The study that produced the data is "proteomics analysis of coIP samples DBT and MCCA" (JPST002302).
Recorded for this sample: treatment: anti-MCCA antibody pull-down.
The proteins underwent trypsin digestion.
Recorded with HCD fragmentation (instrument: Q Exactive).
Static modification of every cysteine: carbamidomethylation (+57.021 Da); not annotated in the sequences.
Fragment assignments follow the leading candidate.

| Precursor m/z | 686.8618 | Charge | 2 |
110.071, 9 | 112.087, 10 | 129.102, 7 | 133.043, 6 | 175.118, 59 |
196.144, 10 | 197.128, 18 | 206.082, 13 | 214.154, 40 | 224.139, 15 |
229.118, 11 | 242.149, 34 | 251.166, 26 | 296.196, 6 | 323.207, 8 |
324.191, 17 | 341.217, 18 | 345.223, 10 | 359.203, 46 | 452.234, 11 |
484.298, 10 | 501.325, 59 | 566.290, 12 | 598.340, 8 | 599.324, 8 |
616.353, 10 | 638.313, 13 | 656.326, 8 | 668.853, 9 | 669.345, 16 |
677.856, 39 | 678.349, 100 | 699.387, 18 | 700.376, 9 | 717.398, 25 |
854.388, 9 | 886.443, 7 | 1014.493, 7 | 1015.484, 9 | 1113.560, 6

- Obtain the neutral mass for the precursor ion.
  It is 1371.709 Da, since (m/z − 1.00728) × 2 gives that value.

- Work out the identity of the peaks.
  175.12 is y1, 501.33 is y4, 616.35 is y5, 717.40 is y6, 359.20 is y6²⁺, 452.23 is y8²⁺, 566.29 is y10²⁺, 242.15 is b2, 341.22 is b3, 656.33 is b6, 484.30 is y4-NH3, 599.32 is y5-NH3, 699.39 is y6-H2O, 700.38 is y6-NH3, 886.44 is y8-NH3, 1014.49 is y9-H2O, 1015.48 is y9-NH3, 1113.56 is y10-H2O, 224.14 is b2-H2O, 323.21 is b3-H2O, 324.19 is b3-NH3, 638.31 is b6-H2O, 854.39 is b8-H2O, 214.15 is a2, 677.86 is p-H2O²⁺, 678.35 is p-NH3²⁺, 229.12 is internal VE, 112.09 is immonium R-NH3

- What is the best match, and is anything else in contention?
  {"QLVEADTN(deam)GLRR": "very strong, 99%"}

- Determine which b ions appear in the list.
  b2, b3 and b6.

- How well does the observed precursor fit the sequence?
  Expected m/z 686.8626; deviation -1.2 ppm.